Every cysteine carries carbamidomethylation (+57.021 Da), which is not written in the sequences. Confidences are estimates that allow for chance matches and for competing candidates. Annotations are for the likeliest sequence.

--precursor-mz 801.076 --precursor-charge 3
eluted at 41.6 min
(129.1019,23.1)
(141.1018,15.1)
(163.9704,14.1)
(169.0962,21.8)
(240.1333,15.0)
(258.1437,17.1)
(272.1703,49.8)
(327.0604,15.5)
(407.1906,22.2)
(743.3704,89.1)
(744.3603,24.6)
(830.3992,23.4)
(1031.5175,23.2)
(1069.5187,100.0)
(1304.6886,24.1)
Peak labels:
y2 +PR	272.1703
y7	743.3704
y8 +S	830.3992
y11 +PAA	1069.5187
b3 +SGL	258.1437
b10	1031.5175
y8-NH3 2+	407.1906
b3-H2O	240.1333
int. PA-CO	141.1018
int. PA	169.0962
Assignment: SGLAFSRPSQLSTPAASPSASEPR - strong
Molecular formula: C102H165N31O36 | Bonds covered: 6 of 23 | Source protein: F-box/WD repeat-containing protein 9 (FBXW9, Q5XUX1) | Residues: 43-66 | Measured neutral mass: 2400.206 Da

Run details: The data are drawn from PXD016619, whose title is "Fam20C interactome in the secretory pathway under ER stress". The sample is from Homo sapiens. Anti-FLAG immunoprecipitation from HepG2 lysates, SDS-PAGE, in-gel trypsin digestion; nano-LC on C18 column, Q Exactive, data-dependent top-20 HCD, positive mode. Experimental condition: strain: HepG2; material: cells; genotype: FLAG-tagged Fam20C overexpression; extract: anti-FLAG immunoprecipitation, in-gel digest. Digested with trypsin. The peptide ions were fragmented by HCD; the mass spectrometer was Q Exactive.